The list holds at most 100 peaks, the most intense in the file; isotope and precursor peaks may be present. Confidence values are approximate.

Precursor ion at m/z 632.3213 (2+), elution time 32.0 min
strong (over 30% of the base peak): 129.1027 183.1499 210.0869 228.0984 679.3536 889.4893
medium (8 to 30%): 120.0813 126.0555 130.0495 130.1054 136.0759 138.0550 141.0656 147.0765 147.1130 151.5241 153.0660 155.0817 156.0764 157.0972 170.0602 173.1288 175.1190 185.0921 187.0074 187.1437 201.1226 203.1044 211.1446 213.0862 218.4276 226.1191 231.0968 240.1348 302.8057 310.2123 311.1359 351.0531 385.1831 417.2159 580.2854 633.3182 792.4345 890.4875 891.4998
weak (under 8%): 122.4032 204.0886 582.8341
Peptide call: GSTEPIVYNGAR [0.99]
Modified residues: none
Monoisotopic mass: 1262.6255 Da
Precursor mass error: +2.0 ppm
Bond coverage: 6 of 11
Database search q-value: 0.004
From protein: protein disulfide-isomerase (ALT_7027, A0AAN4PMW9)
Stretches of unproven order: G1-E4, N9-A11
Interpreted peaks: 136.08 (imm. Y), 175.12 (y1), 228.10 (b3-18), 310.21 (PIV internal), 417.22 (y4), 580.29 (y5), 679.35 (y6), 792.43 (y7), 889.49 (y8), 890.49 (y8 13C)

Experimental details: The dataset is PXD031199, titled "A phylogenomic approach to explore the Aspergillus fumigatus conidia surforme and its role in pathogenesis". Sample conditions: material: conidial surface peptides (trypsin shaving); medium: potato dextrose agar. Digestion of the proteins employed trypsin. These spectra were measured on Q Exactive HF.